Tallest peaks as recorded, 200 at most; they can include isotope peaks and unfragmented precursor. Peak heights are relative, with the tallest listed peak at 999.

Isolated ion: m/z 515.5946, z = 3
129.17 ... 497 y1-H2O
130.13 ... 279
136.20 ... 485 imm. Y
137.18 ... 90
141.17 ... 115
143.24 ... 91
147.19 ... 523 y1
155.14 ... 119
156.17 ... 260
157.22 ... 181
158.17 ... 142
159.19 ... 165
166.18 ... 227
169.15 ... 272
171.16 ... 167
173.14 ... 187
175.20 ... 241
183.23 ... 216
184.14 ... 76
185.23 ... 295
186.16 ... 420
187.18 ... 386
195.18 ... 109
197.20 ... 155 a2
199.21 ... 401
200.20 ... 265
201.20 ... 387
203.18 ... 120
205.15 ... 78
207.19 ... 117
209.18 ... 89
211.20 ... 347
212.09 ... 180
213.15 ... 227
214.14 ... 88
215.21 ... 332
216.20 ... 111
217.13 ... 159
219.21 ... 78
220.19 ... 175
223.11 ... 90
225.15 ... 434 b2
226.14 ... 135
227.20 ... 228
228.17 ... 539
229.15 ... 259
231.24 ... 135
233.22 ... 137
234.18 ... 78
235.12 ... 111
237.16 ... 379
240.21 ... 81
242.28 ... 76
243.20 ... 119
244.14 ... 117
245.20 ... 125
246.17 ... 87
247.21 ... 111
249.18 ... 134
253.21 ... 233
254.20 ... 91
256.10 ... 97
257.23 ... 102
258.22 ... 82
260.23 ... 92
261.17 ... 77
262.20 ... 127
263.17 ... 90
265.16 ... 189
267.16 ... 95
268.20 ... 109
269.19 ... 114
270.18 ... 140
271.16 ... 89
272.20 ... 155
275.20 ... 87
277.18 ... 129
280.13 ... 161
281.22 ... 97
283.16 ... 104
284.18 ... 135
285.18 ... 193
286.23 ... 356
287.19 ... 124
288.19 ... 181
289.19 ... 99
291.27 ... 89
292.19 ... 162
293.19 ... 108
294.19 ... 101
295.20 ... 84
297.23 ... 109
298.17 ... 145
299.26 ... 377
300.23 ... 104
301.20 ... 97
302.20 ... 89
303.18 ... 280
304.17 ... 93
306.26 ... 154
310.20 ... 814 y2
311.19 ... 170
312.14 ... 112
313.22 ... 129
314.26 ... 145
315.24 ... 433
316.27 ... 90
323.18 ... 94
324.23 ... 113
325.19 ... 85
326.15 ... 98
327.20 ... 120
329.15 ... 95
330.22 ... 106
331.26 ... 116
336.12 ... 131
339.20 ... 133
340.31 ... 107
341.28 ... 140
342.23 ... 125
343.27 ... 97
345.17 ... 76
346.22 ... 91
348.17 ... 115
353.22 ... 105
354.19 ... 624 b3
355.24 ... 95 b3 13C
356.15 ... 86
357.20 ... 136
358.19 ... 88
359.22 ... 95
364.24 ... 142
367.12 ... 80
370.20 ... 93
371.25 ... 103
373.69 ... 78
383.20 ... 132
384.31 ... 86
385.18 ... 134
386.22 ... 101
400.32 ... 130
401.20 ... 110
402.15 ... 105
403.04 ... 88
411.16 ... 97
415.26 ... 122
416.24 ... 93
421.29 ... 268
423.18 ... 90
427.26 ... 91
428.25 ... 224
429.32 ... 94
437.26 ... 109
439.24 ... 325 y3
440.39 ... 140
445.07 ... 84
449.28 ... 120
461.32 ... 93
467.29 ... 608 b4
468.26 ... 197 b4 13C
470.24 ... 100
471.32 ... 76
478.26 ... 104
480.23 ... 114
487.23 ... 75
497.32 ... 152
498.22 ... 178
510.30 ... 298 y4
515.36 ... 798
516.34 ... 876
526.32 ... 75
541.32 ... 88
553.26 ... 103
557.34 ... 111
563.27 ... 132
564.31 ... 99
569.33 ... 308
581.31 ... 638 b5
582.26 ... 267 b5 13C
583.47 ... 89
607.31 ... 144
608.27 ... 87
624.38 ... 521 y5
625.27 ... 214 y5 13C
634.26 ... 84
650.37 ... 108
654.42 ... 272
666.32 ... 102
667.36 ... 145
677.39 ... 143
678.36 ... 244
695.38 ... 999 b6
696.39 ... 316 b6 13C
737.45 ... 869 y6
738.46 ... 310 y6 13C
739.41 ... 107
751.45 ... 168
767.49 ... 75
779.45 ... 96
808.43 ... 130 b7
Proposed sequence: HSEINNIINAEYK
P(correct): 0.99
Mods: none; Theoretical neutral mass: 1543.7631 Da; Precursor error: -0.7 ppm; Cleavages seen: 11 of 12; Protein's organism: Apis mellifera; Neutral mass: 1543.762 Da

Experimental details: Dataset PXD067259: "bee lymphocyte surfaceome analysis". The biological source of the sample is Apis mellifera. The sample: material: hemocytes; extract: cell-surface tryptic shaving peptides. Proteins were proteolysed with trypsin. Fragmentation by HCD; spectra measured on Orbitrap Exploris 240. Fragment tolerance: 0.5 m/z.